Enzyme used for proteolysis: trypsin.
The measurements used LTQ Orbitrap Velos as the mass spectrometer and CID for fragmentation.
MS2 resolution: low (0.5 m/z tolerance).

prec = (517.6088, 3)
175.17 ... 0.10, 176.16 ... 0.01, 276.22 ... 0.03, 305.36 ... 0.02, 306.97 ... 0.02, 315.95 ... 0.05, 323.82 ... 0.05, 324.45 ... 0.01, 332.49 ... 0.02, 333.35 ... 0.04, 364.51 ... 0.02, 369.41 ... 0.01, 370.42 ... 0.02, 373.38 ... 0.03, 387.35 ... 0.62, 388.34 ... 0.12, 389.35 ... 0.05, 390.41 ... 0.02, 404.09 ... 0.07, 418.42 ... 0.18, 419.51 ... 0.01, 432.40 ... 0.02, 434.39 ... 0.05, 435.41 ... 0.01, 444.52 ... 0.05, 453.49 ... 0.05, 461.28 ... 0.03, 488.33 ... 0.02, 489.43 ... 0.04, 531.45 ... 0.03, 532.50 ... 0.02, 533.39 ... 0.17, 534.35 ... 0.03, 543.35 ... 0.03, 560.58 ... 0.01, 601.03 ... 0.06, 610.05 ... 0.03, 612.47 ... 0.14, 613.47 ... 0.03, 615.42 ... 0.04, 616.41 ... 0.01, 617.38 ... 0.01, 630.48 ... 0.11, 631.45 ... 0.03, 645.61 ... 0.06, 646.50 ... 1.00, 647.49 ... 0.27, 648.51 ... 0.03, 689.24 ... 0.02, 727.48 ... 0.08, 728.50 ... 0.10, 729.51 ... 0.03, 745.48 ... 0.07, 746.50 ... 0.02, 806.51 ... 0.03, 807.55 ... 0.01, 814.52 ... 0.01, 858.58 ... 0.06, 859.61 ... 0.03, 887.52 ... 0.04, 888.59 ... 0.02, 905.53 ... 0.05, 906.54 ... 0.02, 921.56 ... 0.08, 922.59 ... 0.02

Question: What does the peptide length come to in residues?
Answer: 11 residues long.

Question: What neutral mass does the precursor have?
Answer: The neutral mass is 1549.805 Da, from (m/z − 1.00728) × 3.

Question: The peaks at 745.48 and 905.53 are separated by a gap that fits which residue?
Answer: Measured gap 160.05 versus residue mass 160.03: a match to cysteine (C) with carbamidomethylation.

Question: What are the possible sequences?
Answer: [iTRAQ8plex]-EVLC[Carbamidomethyl]DPTVASR 99%

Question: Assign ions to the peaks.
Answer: 175.17 -> y1; 315.95 -> y6^2; 333.35 -> y3; 373.38 -> y7^2; 434.39 -> b1; 435.41 -> b1 isotope; 453.49 -> y8^2; 461.28 -> b5^2; 533.39 -> y5 or b2; 610.05 -> b8^2; 612.47 -> y6-H2O; 613.47 -> y6-H2O isotope; 630.48 -> y6; 631.45 -> y6 isotope; 645.61 -> b9^2; 646.50 -> b3; 647.49 -> b3 isotope; 727.48 -> y7-H2O; 728.50 -> y7-NH3; 729.51 -> y7-NH3 isotope; 745.48 -> y7; 746.50 -> y7 isotope; 806.51 -> b4; 807.55 -> b4 isotope; 887.52 -> y8-H2O; 888.59 -> y8-H2O isotope; 905.53 -> y8; 906.54 -> y8 isotope; 921.56 -> b5; 922.59 -> b5 isotope

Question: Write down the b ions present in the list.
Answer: b1, b3, b4, b5, b8 and b9.